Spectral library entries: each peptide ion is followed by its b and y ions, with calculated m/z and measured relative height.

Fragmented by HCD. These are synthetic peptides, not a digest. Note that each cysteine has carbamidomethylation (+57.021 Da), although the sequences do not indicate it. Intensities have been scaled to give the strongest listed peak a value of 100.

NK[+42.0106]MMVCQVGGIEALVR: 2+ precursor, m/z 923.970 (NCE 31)
175.119,14 <y1>
274.187,3 <y2>
285.156,100 <b2>
416.196,52 <b3>
458.309,13 <y4>
547.237,13 <b4>
587.351,10 <y5>
646.305,9 <b5>
757.457,10 <y7>
814.478,62 <y8>
913.547,30 <y9>
1041.605,24 <y10>
1201.636,86 <y11>
1300.704,45 <y12>
1431.745,39 <y13>
1562.785,40 <y14>

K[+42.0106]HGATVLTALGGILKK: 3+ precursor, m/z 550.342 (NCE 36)
147.113,10 <y1>
275.208,21 <y2>
308.172,28 <b2>
308.213,2 <y6 2+>
318.677,2 <b6 2+>
364.755,10 <y7 2+>
365.193,5 <b3>
375.219,6 <b7 2+>
388.292,18 <y3>
400.274,3 <y8 2+>
425.743,14 <b8 2+>
436.230,9 <b4>
450.797,5 <y9 2+>
461.261,1 <b9 2+>
501.376,3 <y4>
507.340,1 <y10 2+>
537.278,26 <b5>
558.397,14 <y5>
615.419,89 <y6>
636.346,100 <b6>
671.427,1 <y14 2+>
728.503,47 <y7>
739.956,1 <y15 2+>
749.430,38 <b7>
799.540,35 <y8>
850.478,8 <b8>
900.588,38 <y9>
921.515,18 <b9>
1013.672,7 <y10>
1148.642,1 <b12>

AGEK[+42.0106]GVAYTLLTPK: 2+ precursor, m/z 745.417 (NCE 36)
129.066,21 <b2>
147.113,20 <y1>
244.166,100 <y2>
258.108,18 <b3>
345.213,65 <y3>
428.214,15 <b4>
458.297,13 <y4>
485.235,13 <b5>
571.381,11 <y5>
584.304,6 <b6>
616.866,2 <y11 2+>
655.341,5 <b7>
672.429,20 <y6>
835.492,24 <y7>
906.529,48 <y8>
919.452,2 <b9>
1005.598,12 <y9>
1062.619,48 <y10>
1232.725,3 <y11>

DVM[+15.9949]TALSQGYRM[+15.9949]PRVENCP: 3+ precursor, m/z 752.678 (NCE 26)
116.071,33 <y1>
215.103,22 <b2>
362.138,22 <b3>
463.186,6 <b4>
534.223,8 <b5>
697.819,8 <y11 2+>
734.339,8 <b7>
805.364,36 <y13 2+>
861.906,72 <y14 2+>
862.398,50 <b8>
897.425,39 <y15 2+>
947.949,100 <y16 2+>
990.967,8 <b17 2+>
1021.466,58 <y17 2+>
1070.982,33 <b18 2+>

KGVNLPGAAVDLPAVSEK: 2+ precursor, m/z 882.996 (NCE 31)
147.113,11 <y1>
276.155,7 <y2>
285.192,11 <b3>
363.187,35 <y3>
399.235,8 <b4>
454.272,2 <b10 2+>
462.256,13 <y4>
511.785,8 <b11 2+>
512.319,61 <b5>
533.293,4 <y5>
568.327,4 <b12 2+>
609.372,4 <b6>
616.854,3 <b13 2+>
627.340,7 <y13 2+>
630.346,68 <y6>
652.372,2 <b14 2+>
666.393,3 <b7>
683.882,1 <y14 2+>
737.430,9 <b8>
743.430,32 <y7>
808.468,8 <b9>
858.457,13 <y8>
907.536,8 <b10>
957.525,8 <y9>
1022.563,28 <b11>
1028.562,10 <y10>
1099.599,4 <y11>
1135.647,30 <b12>
1156.621,10 <y12>
1253.674,100 <y13>
1303.737,8 <b14>
1366.758,6 <y14>
1402.805,9 <b15>
1480.801,5 <y15>
1636.891,2 <y17>